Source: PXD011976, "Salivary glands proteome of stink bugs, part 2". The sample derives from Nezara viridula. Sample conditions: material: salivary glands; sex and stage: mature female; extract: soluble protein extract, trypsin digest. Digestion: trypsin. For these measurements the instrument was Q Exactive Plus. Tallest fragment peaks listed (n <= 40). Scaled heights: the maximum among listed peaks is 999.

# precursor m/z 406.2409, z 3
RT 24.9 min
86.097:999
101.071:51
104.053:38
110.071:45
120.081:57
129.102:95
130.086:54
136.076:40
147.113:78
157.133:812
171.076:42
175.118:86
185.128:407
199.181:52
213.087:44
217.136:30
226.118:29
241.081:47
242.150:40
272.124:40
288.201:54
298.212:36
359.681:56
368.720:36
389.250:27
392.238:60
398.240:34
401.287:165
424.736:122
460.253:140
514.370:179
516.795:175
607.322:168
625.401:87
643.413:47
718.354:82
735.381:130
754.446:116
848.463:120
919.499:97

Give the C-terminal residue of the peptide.
Lysine (K)

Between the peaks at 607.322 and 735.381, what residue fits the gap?
Observed difference: 128.059. Matching residue: glutamine (Q). Residue mass: 128.059.

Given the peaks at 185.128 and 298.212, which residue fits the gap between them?
A residue mass of 113.084, that of leucine or isoleucine (L/I), matches the observed gap of 113.084.

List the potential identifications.
AIIALQSMNKK - 0.99

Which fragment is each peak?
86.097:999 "immonium L/I"
101.071:51 "immonium Q"
104.053:38 "immonium M"
110.071:45 "?"
120.081:57 "?"
129.102:95 "y1-H2O"
130.086:54 "y1-NH3"
136.076:40 "?"
147.113:78 "y1"
157.133:812 "a2"
171.076:42 "?"
175.118:86 "?"
185.128:407 "b2"
199.181:52 "?"
213.087:44 "?"
217.136:30 "?"
226.118:29 "?"
241.081:47 "?"
242.150:40 "int. LQ"
272.124:40 "?"
288.201:54 "?"
298.212:36 "b3"
359.681:56 "y6-NH3 2+"
368.720:36 "?"
389.250:27 "y3"
392.238:60 "?"
398.240:34 "?"
401.287:165 "?"
424.736:122 "y7 2+"
460.253:140 "y8 2+"
514.370:179 "?"
516.795:175 "y9 2+"
607.322:168 "y5"
625.401:87 "?"
643.413:47 "?"
718.354:82 "y6-NH3"
735.381:130 "y6"
754.446:116 "?"
848.463:120 "y7"
919.499:97 "y8"